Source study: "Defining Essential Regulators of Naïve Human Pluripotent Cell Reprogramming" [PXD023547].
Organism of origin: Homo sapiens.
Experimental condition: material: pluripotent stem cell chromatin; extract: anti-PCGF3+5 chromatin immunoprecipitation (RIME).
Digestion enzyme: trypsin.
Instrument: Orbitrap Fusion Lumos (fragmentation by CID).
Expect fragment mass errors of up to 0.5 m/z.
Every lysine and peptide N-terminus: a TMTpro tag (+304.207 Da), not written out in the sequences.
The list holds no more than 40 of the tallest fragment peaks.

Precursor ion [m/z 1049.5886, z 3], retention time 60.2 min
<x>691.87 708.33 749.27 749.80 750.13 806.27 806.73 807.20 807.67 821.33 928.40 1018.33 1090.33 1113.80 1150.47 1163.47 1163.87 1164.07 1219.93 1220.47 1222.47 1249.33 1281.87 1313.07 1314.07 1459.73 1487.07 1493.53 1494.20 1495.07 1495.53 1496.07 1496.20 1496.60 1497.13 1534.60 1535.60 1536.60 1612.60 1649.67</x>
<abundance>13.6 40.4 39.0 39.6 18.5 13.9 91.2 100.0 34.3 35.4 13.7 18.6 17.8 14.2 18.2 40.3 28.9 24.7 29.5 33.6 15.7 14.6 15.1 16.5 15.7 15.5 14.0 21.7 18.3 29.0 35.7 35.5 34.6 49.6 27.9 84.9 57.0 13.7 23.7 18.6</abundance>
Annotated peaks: 691.87 = b7++, 708.33 = y4, 749.80 = b8++, 807.20 = b9++, 821.33 = y5, 1113.80 = b15++, 1163.47 = b16++, 1220.47 = b17++, 1222.47 = y9, 1313.07 = b19++, 1534.60 = y12, 1535.60 = y12 13C, 1612.60 = b9, 1649.67 = y13
Match: GFIQSLKDDPSQSTNVLGEAK
Est. probability: 0.90
Could also be: none
Modifications: only the fixed ones
Molecular formula: C120[13C]21H231N29[15N]6O44
Theoretical neutral mass: 3145.7441 Da
Error: -0.0 ppm
Bond coverage: 8 of 20
From protein: Immunoglobulin G-binding protein A (spa, P38507)
Protein positions: 124-144
Organism: Staphylococcus aureus
Specificity: one end was not made by the enzyme
Order not shown by the fragments: G1-K7, P10-Q12, S13-N15, G18-E19, A20-K21